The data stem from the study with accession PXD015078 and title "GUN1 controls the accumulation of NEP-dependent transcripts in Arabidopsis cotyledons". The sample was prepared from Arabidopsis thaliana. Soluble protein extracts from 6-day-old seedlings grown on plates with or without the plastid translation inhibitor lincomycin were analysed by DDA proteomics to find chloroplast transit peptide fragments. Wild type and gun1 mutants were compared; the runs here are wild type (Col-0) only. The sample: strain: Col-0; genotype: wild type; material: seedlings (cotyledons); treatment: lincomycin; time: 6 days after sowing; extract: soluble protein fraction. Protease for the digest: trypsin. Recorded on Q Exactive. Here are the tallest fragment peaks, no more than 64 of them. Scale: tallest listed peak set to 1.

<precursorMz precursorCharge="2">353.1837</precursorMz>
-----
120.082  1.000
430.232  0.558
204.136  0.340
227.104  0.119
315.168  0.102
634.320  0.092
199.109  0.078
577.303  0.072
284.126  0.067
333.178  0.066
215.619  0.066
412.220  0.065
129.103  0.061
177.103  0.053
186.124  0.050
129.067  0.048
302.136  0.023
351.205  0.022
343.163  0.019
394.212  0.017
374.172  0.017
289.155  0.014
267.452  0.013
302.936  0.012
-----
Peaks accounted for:
120.08,imm. F
129.07,b2
129.10,y1-H2O
186.12,y2-H2O
199.11,internal PE-CO
204.14,y2
215.62,y4 2+
227.10,internal PE
284.13,internal PEG
289.16,y5 2+
315.17,y3-H2O
333.18,y3
374.17,internal FPE
412.22,y4-H2O
430.23,y4
577.30,y5
634.32,y6
Matches:
- AGFPEGK, 99%
Chemical formula: C32H48N8O10 | Mass error: +5.0 ppm | Explained intensity: 95% | Bonds covered: 5 of 6 | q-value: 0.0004 | Measured neutral mass: 704.353 Da | Order taken from the database: G6-K7